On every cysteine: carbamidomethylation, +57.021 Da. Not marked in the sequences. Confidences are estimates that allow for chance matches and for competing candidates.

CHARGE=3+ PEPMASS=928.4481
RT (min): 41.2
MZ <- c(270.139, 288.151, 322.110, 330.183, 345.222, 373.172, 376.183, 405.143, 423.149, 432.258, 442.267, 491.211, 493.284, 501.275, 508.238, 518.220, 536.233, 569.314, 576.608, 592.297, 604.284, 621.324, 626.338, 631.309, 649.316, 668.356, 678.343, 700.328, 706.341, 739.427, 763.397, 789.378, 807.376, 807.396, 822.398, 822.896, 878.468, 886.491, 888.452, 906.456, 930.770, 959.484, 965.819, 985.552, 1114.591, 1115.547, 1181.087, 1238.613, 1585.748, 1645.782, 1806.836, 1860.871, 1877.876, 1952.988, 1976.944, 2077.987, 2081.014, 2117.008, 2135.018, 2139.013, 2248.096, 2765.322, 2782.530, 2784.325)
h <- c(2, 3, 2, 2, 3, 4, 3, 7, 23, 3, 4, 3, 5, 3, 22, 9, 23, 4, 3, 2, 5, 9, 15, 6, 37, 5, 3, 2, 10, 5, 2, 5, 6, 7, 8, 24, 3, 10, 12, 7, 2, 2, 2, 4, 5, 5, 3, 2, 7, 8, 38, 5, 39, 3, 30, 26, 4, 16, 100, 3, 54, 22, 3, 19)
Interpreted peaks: 345.222 (y3 +VAR) | 432.258 (y4 +S) | 569.314 (y5 +H) | 626.338 (y6 +G) | 739.427 (y7 +L) | 886.491 (y8 +F) | 985.552 (y9 +V) | 493.284 (y9++) | 1114.591 (y10 +E) | 822.398 (y15++) | 1806.836 (y16 +Y) | 1877.876 (y17 +A) | 1976.944 (y18 +V) | 2077.987 (y19 +T) | 2135.018 (y20 +G) | 2248.096 (y21 +L) | 1181.087 (y22++ +I) | 1238.613 (y23++ +D) | 423.149 (b4) | 536.233 (b5 +I) | 649.316 (b6 +L) | 706.341 (b7 +G) | 807.396 (b8 +T) | 906.456 (b9 +V) | 1860.871 (y17-NH3) | 2117.008 (y20-H2O) | 1115.547 (y21-H2O++) | 405.143 (b4-H2O) | 518.220 (b5-H2O) | 631.309 (b6-H2O) | 789.378 (b8-H2O) | 888.452 (b9-H2O) | 959.484 (b10-H2O) | 508.238 (a5) | 621.324 (a6) | 678.343 (a7) | 491.211 (DEVF internal)
Peptide matches:
  GYSDILGTVAYGDNQDEVFLGHSVAR, 0.99
Elemental formula: C122H183N33O42
Theoretical neutral mass: 2782.3198 Da
Precursor mass error: +0.9 ppm
Protein match: ATP-dependent zinc metalloprotease FtsH (ftsH, B8H444)
Location: 507-532
Species: Caulobacter vibrioides
Peptide ends: one end was not made by the enzyme
Order not shown by the fragments: G1-S3, G12-D16, V24-R26

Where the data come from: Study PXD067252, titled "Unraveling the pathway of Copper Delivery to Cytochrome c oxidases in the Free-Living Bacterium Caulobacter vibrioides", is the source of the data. Origin (species): Caulobacter vibrioides NA1000. Sample conditions: strain: NA1000; material: whole cells. Cleaved with trypsin. MS used: timsTOF Pro.